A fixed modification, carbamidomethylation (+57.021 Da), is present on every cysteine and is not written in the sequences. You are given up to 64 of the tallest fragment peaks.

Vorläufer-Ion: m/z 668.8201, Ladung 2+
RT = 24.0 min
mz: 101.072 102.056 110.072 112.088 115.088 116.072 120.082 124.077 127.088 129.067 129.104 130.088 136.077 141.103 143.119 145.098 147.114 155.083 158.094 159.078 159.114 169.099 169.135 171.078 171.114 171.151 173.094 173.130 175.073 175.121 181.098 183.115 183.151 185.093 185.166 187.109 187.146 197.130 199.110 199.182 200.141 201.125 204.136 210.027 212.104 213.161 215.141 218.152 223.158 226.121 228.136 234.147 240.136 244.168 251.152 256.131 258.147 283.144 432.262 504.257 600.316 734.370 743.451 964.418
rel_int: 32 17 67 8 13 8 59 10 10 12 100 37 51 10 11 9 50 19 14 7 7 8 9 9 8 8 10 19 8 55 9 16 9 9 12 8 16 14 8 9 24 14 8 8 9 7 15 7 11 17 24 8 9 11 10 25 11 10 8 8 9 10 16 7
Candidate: SSVVDDMVQSNR
Confidence: fairly high, 90%
Theoretical neutral mass: 1335.6089 Da
Share of listed intensity explained: 16%
Bonds covered: 5 of 11
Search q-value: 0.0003
Protein match: Inositol-3-phosphate synthase 1 (Isyna1, Q6AYK3)
Taxon: Rattus norvegicus
Residues whose order the peaks leave open: M7-V8, Q9-N11
What each peak is: immonium Q 101.07, immonium R-NH3 112.09, y1-NH3 158.09, b2 175.07, y1 175.12, b3-H2O 256.13, y4 504.26, y6 734.37, y8 964.42

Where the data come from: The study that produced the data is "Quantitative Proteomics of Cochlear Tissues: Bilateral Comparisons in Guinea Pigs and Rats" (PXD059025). Species in the dataset: Rattus norvegicus and Cavia porcellus. Recorded for this sample: run type: fraction series; material: cochlea (whole tissue); health: healthy; extract: SDS-PAGE in-gel trypsin digest; fraction: gel slice 4. The proteins had been digested by trypsin. Recorded with HCD fragmentation (instrument: Q Exactive).